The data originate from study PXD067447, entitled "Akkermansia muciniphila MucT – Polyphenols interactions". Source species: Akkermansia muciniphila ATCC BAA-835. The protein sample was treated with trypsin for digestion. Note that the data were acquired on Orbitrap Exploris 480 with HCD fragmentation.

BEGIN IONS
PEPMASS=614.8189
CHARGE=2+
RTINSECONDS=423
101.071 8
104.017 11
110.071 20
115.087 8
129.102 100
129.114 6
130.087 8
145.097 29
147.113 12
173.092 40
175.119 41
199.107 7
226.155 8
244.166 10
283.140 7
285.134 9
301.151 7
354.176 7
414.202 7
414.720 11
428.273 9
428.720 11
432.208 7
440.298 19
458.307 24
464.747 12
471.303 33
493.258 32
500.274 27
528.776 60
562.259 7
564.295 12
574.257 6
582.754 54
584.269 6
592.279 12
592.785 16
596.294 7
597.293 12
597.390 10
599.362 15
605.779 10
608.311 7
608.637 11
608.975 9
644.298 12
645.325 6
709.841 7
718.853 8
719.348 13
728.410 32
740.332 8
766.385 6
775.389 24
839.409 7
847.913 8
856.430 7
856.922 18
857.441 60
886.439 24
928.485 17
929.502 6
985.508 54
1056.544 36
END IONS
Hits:
1. TAAGAEEQPAKR (very strong, 99%)
Modified residues: none
Formula: C50H85N17O19
Monoisotopic mass: 1227.6208 Da
Cleavages seen: 9 of 11
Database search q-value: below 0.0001
From protein: Uncharacterized protein (Amuc_1945, B2UNP2)
Position in protein: 79-90
Organism: Akkermansia muciniphila
Observed mass: 1227.623 Da
Residues whose order the peaks leave open: P9-K11
Ion assignments: imm(Q) at 101.071, imm(R) at 129.114, a2 at 145.097, b2 at 173.092, y1 at 175.119, b4-H2O at 283.140, b4 at 301.151, b5-H2O at 354.176, y8^2 at 464.747, y4 at 471.303, y9^2 at 493.258, y10^2 at 528.776, y11^2 at 564.295, y5 at 599.362, y6 at 728.410, y7 at 857.441, y8 at 928.485, y9 at 985.508, y10 at 1056.544